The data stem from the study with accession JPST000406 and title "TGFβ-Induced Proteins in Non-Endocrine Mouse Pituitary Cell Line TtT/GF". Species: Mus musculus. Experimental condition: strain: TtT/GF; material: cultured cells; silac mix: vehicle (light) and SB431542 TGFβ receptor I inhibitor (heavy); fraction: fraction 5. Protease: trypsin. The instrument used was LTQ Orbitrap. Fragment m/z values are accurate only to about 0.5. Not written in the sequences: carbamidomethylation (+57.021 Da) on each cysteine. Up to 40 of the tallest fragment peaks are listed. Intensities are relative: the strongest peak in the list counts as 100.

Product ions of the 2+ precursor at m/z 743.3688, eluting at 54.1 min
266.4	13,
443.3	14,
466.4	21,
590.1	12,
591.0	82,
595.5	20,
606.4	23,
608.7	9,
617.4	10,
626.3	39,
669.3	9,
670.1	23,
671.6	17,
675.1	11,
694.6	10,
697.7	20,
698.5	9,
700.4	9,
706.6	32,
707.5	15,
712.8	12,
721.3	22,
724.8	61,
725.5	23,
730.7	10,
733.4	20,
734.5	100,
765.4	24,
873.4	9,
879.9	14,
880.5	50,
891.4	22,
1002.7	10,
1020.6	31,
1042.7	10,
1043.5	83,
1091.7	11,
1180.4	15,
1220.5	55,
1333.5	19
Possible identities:
1) FSAHYDAVEAELK[Label:13C(6)]	0.99
Modifications: a heavy SILAC label on K13
Formula: C61[13C]6H98N16O22
Monoisotopic mass: 1484.7243 Da
Error: -0.8 ppm
Backbone bonds with an ion: 12 of 12
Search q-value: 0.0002
Neutral mass: 1484.723 Da
Stretches of unproven order: none
Labelled peaks:
266.4	13 "y2",
443.3	14 "b4",
466.4	21 "y4",
590.1	12 "?",
591.0	82 "y10++",
595.5	20 "y5",
606.4	23 "b5",
608.7	9 "?",
617.4	10 "y11-H2O++",
626.3	39 "y11++",
669.3	9 "?",
670.1	23 "y12++",
671.6	17 "?",
675.1	11 "?",
694.6	10 "y6",
697.7	20 "?",
698.5	9 "?",
700.4	9 "?",
706.6	32 "?",
707.5	15 "?",
712.8	12 "?",
721.3	22 "b6",
724.8	61 "?",
725.5	23 "?",
730.7	10 "?",
733.4	20 "?",
734.5	100 "p-H2O++",
765.4	24 "y7",
873.4	9 "b8-H2O",
879.9	14 "?",
880.5	50 "y8",
891.4	22 "b8",
1002.7	10 "?",
1020.6	31 "b9",
1042.7	10 "?",
1043.5	83 "y9",
1091.7	11 "b10",
1180.4	15 "y10",
1220.5	55 "b11",
1333.5	19 "b12"